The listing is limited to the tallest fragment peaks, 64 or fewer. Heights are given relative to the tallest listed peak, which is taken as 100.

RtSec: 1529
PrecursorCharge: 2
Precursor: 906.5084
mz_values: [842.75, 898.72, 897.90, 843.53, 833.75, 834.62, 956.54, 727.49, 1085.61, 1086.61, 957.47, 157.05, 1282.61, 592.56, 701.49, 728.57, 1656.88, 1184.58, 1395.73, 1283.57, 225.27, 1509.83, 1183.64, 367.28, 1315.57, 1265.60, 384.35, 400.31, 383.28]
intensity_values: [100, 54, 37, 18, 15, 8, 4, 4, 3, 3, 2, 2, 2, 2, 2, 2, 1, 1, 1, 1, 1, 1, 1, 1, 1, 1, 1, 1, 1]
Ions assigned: 1085.61 = y9 | 727.49 = b6 | 1183.64 = b10 | 1282.61 = b11 | 1395.73 = b12 | 1509.83 = b13 | 833.75 = b14 2+ | 367.28 = b3-NH3 | 1265.60 = b11-NH3 | 897.90 = precursor-H2O 2+ | 728.57 = b6 13C | 1283.57 = b11 13C
Possible sequences: {"RLNITEEQQAVLNRK": "99%"}
Elemental formula: C76H134N26O25
Calculated mass: 1811.0013 Da
Share of listed intensity explained: 25%
Bond coverage: 6 of 14
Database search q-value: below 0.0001
From protein: Echinoderm microtubule-associated protein-like 1 (Eml1, Q05BC3)
Measured neutral mass: 1811.002 Da

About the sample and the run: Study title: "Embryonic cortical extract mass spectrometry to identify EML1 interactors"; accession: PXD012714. Material from Mus musculus was analysed. Strep-Tactin pull-down of Strep-YFP or Strep-YFP-EML1 bait from 293F cells, incubated with E13.5 mouse cortex lysate. On-bead trypsin/LysC digestion and C18 StageTip desalting. 50 cm C18 nanoLC on an Orbitrap Fusion with HCD fragmentation and ion trap MS2. Sample conditions: strain: Swiss; material: embryonic cerebral cortex lysate; time: embryonic day 13.5; extract: Strep-Tactin pull-down, on-bead tryptic digest. Proteins were digested with trypsin. Which instrument and fragmentation? Orbitrap Fusion and HCD. Expect fragment mass errors of up to 0.5 m/z.